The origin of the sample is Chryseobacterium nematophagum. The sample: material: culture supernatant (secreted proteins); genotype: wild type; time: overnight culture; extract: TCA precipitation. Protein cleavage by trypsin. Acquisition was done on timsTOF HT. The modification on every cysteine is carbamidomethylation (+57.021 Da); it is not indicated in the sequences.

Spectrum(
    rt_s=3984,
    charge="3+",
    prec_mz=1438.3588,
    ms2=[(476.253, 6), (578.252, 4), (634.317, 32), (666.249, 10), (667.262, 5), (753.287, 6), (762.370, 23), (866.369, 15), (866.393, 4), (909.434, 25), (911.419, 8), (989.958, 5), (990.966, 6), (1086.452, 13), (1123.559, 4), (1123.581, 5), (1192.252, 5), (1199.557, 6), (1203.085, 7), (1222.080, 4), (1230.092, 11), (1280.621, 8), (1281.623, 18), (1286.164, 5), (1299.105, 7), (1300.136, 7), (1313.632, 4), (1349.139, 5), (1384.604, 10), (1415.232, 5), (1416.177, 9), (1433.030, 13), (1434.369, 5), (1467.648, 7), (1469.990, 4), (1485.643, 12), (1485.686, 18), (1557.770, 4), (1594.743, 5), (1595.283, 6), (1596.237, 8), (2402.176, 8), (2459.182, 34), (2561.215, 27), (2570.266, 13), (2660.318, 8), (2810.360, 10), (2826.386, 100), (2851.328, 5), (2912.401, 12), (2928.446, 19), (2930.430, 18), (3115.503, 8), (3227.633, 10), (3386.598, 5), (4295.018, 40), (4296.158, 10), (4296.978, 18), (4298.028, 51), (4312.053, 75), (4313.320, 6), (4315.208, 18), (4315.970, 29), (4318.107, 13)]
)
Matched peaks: parent (4312.053), y22 (2459.182), y6 (634.317), y8 (909.434), y7 (762.370), y27 (2928.446), b14 (1485.686), b8 (866.369), b10 (1086.452), b28 (2912.401), y22 2+ (1230.092), b13 (1384.604), b6 (666.249), y26-NH3 (2810.360), y23 2+ (1280.621), y21 (2402.176), b14-H2O (1467.648), b11 (1199.557), y4 (476.253), b7 (753.287), b32-NH3 (3386.598), y10 (1123.581)
Sequence: MDFSNASLGYLNATPAVTGPVDLNFTNTNYTIFQGTNNTK via the M+1 peak (confidence 0.80)